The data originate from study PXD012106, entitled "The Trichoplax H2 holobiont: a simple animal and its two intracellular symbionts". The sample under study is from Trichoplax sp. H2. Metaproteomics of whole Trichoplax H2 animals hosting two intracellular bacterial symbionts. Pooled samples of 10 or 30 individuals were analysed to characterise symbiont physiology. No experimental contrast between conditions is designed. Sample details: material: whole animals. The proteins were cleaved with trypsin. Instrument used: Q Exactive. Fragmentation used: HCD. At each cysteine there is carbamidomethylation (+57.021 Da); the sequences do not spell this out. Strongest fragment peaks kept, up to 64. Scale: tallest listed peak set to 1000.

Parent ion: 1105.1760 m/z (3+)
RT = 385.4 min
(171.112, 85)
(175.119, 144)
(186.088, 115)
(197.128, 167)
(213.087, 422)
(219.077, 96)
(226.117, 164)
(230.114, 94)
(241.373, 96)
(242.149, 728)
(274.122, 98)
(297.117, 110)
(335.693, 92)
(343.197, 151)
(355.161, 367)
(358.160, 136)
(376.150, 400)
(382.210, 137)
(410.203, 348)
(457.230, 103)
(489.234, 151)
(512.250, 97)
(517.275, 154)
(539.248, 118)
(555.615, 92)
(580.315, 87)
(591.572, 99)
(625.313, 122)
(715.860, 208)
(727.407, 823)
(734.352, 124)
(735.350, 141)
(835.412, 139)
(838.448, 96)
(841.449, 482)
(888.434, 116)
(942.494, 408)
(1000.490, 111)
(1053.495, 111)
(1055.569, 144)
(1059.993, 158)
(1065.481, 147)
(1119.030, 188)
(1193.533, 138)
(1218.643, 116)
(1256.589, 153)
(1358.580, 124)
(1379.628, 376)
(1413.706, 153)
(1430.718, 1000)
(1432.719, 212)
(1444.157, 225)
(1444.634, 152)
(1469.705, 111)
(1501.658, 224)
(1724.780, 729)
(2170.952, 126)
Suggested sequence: AGLANEDMEFVQFHPTGIYGAGCLITEGCR [probable]
Mods: only the fixed ones
Calculated monoisotopic mass: 3312.5002 Da
Error: +1.8 ppm
Share of listed intensity explained: 30%
Bonds covered: 10 of 29
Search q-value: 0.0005
Protein: Succinate dehydrogenase [ubiquinone] flavoprotein subunit, mitochondrial (TRIADDRAFT_38520, B3SD21)
Protein positions: 206-235
Precursor neutral mass: 3312.506 Da
Residues whose order the peaks leave open: A1-L3, A4-N5, D7-M8, E9-H14, P15-G17, I18-Y19, G20-A21, G22-L24, I25-C29
Assigned peaks: 1724.78 = y_16; 242.15 = b_3; 1379.63 = y_24^2; 410.20 = b_5-NH3; 1444.16 = y_25^2; 1059.99 = y_19-H2O^2; 1256.59 = y_22^2; 1065.48 = y_9; 175.12 = y_1; 735.35 = y_6; 1193.53 = y_11; 539.25 = b_6-NH3; 186.09 = internal-GAG; 1469.71 = y_13